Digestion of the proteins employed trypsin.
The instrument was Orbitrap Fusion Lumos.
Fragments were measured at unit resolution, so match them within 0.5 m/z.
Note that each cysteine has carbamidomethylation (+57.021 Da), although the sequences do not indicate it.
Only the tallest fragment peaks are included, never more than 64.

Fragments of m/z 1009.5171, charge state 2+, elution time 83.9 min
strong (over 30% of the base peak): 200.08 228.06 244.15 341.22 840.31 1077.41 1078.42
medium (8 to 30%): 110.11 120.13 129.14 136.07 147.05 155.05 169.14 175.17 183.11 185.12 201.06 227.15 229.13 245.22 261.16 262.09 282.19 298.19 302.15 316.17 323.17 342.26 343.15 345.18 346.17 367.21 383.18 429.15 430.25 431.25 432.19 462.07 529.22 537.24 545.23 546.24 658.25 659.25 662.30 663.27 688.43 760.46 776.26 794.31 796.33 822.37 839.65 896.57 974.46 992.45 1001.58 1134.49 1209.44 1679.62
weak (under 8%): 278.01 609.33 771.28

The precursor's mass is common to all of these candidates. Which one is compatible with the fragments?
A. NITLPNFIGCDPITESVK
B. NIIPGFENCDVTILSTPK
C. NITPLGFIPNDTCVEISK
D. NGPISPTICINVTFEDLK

Candidate B: NIIPGFENCDVTILSTPK. The number of matched b and y ions is 4 for A, 11 for B, 2 for C and 2 for D.

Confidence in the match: firm
Peaks accounted for: 120.13 (imm. F), 147.05 (y1), 200.08 (a2), 227.15 (y2-NH3), 228.06 (b2), 244.15 (y2), 323.17 (b3-H2O), 341.22 (b3), 345.18 (y3), 432.19 (y4), 545.23 (y5), 658.25 (y6), 771.28 (b7), 839.65 (y15^2)